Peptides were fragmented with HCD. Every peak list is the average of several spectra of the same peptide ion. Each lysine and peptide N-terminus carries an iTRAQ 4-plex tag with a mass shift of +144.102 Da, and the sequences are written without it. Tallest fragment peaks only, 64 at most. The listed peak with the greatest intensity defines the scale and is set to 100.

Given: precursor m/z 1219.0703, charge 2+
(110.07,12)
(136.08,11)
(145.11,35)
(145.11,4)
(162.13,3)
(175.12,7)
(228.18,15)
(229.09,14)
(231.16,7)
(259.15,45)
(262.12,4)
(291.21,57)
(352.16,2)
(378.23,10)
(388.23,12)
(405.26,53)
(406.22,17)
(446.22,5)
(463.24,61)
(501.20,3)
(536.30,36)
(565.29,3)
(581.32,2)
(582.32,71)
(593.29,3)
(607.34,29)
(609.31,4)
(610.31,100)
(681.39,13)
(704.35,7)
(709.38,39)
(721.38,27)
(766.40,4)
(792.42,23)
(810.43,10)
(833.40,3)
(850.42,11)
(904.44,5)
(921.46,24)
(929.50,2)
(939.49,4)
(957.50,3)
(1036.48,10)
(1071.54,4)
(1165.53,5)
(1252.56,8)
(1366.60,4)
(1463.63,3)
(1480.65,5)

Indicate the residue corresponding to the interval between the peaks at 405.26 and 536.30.
Between the peaks lies a gap of 131.04, matching methionine (M), for which the residue mass is 131.04.

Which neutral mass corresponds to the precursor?
The m/z less the proton mass (1.00728), all multiplied by 2, is 2436.126 Da.

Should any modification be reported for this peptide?
Nope.

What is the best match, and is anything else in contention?
NFGFVTFNNSEDAENAMNK
P(correct): 99%

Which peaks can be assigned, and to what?
145.11 -> whole tag; 229.09 -> internal NN; 231.16 -> a1; 259.15 -> b1; 262.12 -> internal FN; 291.21 -> y1; 352.16 -> internal FGF; 378.23 -> a2; 388.23 -> y2-NH3; 405.26 -> y2; 406.22 -> b2; 446.22 -> b3-NH3; 463.24 -> b3; 536.30 -> y3; 582.32 -> a4; 593.29 -> b4-NH3; 607.34 -> y4; 610.31 -> b4; 681.39 -> a5; 704.35 -> y5-NH3; 709.38 -> b5; 721.38 -> y5; 792.42 -> b6-H2O; 810.43 -> b6; 833.40 -> y6-NH3; 850.42 -> y6; 904.44 -> y7-NH3; 921.46 -> y7; 929.50 -> a7; 939.49 -> b7-H2O; 957.50 -> b7; 1036.48 -> y8; 1071.54 -> b8; 1165.53 -> y9; 1252.56 -> y10; 1366.60 -> y11; 1463.63 -> y12-NH3; 1480.65 -> y12

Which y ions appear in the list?
y1, y2, y3, y4, y5, y6, y7, y8, y9, y10, y11 and y12.

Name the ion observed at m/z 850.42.
The m/z 850.42 peak is y6, meaning the last 6 residues (ENAMNK), charge 1+.